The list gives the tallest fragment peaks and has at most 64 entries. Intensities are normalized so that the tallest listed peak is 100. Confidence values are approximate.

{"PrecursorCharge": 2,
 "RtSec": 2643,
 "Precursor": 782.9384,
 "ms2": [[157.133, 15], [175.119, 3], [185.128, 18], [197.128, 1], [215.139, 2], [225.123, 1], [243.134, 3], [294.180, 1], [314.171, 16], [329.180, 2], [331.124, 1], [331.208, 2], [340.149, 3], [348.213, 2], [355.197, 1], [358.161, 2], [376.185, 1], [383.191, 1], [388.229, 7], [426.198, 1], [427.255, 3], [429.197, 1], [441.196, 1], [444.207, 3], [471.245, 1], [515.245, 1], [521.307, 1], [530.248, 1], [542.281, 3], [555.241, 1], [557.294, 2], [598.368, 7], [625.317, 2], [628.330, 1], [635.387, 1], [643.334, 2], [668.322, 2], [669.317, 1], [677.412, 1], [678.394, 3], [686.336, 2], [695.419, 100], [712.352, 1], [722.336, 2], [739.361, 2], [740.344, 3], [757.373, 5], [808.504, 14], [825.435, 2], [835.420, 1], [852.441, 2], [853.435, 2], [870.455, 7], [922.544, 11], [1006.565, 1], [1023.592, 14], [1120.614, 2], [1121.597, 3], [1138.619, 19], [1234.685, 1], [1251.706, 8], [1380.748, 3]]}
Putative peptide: ALELDTNLPPLGGVR
Probability: 99%
Not ruled out: none in contention
Elemental formula: C69H117N19O22
Error: +0.1 ppm
Share of listed intensity explained: 90%
Precursor neutral mass: 1563.862 Da
Residues whose order the peaks leave open: A1-L2, P10-L11, G13-V14
Peaks accounted for: 157.13 a2 | 175.12 y1 | 185.13 b2 | 215.14 LE-CO internal | 225.12 LE-H2O internal | 243.13 LE internal | 314.17 b3 | 329.18 TNL internal | 331.12 DTN internal | 331.21 y3 | 340.15 ELD-H2O internal | 348.21 y7++ | 358.16 ELD internal | 388.23 y4 | 427.26 b4 | 444.21 LDTN internal | 471.25 LELD internal | 521.31 PPLGGV internal | 542.28 b5 | 598.37 y6 | 625.32 b6-H2O | 643.33 b6 | 678.39 y7-NH3 | 695.42 y7 | 739.36 b7-H2O | 740.34 b7-NH3 | 757.37 b7 | 808.50 y8 | 852.44 b8-H2O | 853.44 b8-NH3 | 870.46 b8 | 922.54 y9 | 1006.57 y10-NH3 | 1023.59 y10 | 1120.61 y11-H2O | 1121.60 y11-NH3 | 1138.62 y11 | 1251.71 y12 | 1380.75 y13

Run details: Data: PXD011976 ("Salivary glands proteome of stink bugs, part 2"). Sample organism: Nezara viridula. Salivary gland proteomes of two phytophagous stink bugs, the invasive brown marmorated stink bug and the native southern green stink bug, were characterised by LC-MS/MS to compare salivary protein functions relevant to plant-insect interactions. This part of the dataset holds the southern green stink bug sample. Recorded for this sample: material: salivary glands; sex and stage: mature female; extract: soluble protein extract, trypsin digest. Enzyme: trypsin. Data acquired on Q Exactive Plus.